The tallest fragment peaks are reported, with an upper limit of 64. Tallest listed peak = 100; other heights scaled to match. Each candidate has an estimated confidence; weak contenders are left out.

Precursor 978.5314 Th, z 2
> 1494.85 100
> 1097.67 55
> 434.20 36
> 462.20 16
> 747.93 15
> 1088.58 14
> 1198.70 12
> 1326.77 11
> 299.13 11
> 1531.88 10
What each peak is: [(1097.67, "y10+"), (1198.70, "y11+ +T"), (1326.77, "y13+ +GA"), (1494.85, "y15+ +PA"), (747.93, "y15++"), (299.13, "b4+"), (462.20, "b5+ +Y"), (434.20, "a5+")]
First choice: SGPGYPAGATPALTLTIVNR (90%)
Modified residues: none | Chemical formula: C87H142N24O27 | Intensity explained: 91% | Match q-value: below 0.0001 | From protein: Lipoprotein (RAM_44530, A0A9R0P6P3) | Order not fixed by the main ion series: S1-G4, P6-A7, G8-A9, P11-R20

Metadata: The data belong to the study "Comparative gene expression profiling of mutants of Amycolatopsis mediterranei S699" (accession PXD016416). The sample is from Amycolatopsis mediterranei S699. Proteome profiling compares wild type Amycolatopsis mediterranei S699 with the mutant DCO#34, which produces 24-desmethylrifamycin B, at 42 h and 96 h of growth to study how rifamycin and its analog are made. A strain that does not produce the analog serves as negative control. Sample conditions: material: cells. Digestion was done with trypsin. Measured on Q Exactive.